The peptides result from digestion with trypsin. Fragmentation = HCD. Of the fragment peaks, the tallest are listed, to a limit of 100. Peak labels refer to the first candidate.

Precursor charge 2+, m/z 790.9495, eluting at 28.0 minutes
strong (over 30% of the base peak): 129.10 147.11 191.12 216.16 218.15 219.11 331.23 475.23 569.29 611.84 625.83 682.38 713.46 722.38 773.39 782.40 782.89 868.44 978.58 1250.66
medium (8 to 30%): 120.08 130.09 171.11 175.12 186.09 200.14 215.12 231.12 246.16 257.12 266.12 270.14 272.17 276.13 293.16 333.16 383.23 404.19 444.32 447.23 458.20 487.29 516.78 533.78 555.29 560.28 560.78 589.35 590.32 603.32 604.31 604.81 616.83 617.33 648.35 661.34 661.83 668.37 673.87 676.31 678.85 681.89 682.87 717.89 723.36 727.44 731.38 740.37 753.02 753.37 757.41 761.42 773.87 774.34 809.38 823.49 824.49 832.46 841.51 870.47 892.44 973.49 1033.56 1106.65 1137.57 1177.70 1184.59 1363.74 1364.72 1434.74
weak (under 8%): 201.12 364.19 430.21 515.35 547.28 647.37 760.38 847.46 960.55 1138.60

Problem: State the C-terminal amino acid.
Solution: That is lysine (K).

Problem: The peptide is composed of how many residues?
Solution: A total of 15 residues.

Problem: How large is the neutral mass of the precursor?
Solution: In daltons, 1579.884, from (m/z − 1.00728) × 2.

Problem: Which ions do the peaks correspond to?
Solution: b_12++ = 625.83, y_2+ = 218.15, b_11++ = 569.29, y_7+ = 713.46, y_3+ = 331.23, b_8+ = 868.44, y_1-H2O+ = 129.10, y_9+ = 978.58, a_2+ = 191.12, b_13++ = 682.38, y_1+ = 147.11, b_2+ = 219.11, b_7-H2O+ = 722.38, b_12+ = 1250.66, b_5+ = 475.23, y_1-NH3+ = 130.09, b_13+ = 1363.74, y_13++ = 681.89, y_10+ = 1106.65, b_11-NH3++ = 560.78, y_2-H2O+ = 200.14, b_4+ = 404.19, b_11+ = 1137.57, y_4+ = 444.32, b_11-H2O++ = 560.28, b_12-NH3++ = 617.33, b_10++ = 533.78, int. GQ = 186.09, y_8+ = 841.51, b_14++ = 717.89, b_7-NH3+ = 723.36, b_12-H2O++ = 616.83, b_6+ = 603.32, imm F = 120.08, int. PTAI = 383.23, int. HQ = 266.12, y_8-NH3+ = 824.49, int. GQA = 257.12, b_3+ = 276.13, y_11++ = 589.35, int. PTA = 270.14, b_5-NH3+ = 458.20, y_8-H2O+ = 823.49, b_13-NH3++ = 673.87, y_11+ = 1177.70, int. FGQ = 333.16, a_5+ = 447.23, y_2-NH3+ = 201.12, y_5+ = 515.35, y_9-H2O+ = 960.55

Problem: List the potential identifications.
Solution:
1. AFGQAKHQPTAIIAK | 99%

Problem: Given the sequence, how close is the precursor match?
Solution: Compared with the calculated m/z (790.9490), the error amounts to +0.6 ppm.

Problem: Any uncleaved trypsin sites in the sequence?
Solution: The sequence shows 1: after K6.